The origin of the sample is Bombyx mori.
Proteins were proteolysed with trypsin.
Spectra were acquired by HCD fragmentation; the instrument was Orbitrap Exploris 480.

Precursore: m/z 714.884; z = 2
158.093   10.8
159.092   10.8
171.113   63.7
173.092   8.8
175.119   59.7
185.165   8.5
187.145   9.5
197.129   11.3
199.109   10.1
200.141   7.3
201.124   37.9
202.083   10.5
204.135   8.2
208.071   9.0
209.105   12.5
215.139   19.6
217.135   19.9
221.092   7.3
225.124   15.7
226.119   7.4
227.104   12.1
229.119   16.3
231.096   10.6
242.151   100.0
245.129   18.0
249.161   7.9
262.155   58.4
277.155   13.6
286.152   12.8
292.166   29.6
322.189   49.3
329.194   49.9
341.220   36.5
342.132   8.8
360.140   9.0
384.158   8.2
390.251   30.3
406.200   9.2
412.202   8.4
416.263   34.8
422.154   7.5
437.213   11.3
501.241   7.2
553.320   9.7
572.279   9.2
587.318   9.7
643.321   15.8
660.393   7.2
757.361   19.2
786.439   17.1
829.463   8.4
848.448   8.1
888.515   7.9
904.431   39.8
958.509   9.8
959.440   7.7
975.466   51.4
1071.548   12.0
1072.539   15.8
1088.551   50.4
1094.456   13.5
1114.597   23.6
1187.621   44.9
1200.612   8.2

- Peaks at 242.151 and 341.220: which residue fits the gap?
  The gap equals 99.069 and corresponds to valine (V), which has a residue mass of 99.068.

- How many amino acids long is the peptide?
  14 residues in total.

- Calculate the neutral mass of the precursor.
  1427.753 Da, obtained as 2 × (m/z − 1.00728).

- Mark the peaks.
  y1 (175.119) | y3 (329.194) | y5 (501.241) | y6 (572.279) | y7 (643.321) | y8 (757.361) | y9 (904.431) | y10 (975.466) | y11 (1088.551) | y12 (1187.621) | b2 (242.151) | b3 (341.220) | y1-NH3 (158.093) | b2-NH3 (225.124)

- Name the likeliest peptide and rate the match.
  IQVLAFNAAGDGPR
Reliability: 0.99
Next best: n/a

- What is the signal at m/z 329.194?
  That peak, m/z 329.194, is y3: the last 3 residues (GPR), charge 1+.